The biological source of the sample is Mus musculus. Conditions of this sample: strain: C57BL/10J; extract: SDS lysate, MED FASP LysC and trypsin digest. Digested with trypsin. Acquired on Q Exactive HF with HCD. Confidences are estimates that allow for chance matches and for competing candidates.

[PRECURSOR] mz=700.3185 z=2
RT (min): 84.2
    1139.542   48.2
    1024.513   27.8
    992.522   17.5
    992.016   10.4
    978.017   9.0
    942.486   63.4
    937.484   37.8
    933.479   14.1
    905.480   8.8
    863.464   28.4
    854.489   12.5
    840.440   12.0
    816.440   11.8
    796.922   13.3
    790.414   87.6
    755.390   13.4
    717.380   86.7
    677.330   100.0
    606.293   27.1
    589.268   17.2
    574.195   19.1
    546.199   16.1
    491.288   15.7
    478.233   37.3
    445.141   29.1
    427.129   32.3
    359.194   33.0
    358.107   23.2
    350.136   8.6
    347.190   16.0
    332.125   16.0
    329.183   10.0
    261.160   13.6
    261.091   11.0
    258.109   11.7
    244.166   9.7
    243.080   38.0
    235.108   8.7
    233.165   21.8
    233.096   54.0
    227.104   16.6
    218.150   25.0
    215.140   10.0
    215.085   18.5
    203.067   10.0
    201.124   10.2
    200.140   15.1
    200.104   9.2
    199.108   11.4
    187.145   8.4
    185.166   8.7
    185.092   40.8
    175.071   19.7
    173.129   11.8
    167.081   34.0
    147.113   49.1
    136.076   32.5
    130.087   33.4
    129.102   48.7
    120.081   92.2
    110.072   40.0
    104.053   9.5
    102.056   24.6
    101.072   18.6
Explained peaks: 147.113 = y(1); 218.150 = y(2); 347.190 = y(3); 478.233 = y(4); 606.293 = y(5); 677.330 = y(6); 790.414 = y(7); 937.484 = y(8); 1024.513 = y(9); 1139.542 = y(10); 261.091 = b(2); 129.102 = y(1)-H2O; 130.087 = y(1)-NH3; 200.140 = y(2)-H2O; 201.124 = y(2)-NH3; 329.183 = y(3)-H2O; 589.268 = y(5)-NH3; 243.080 = b(2)-H2O; 358.107 = b(3)-H2O; 445.141 = b(4)-H2O; 102.056 = a(1); 233.096 = a(2); 175.071 = internal-DS-CO; 200.104 = internal-AQ; 203.067 = internal-DS; 233.165 = internal-FL-CO; 235.108 = internal-SF; 261.160 = internal-FL; 332.125 = internal-DSF-H2O; 350.136 = internal-DSF; 101.072 = imm Q; 104.053 = imm M; 120.081 = imm F
Shortlist:
#1 EMDSFLAQMEAK, probability 99%
Modifications: none
Mass error: +4.6 ppm
Share of listed intensity explained: 60%
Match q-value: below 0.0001
Protein's organism: Mus musculus
Measured neutral mass: 1398.622 Da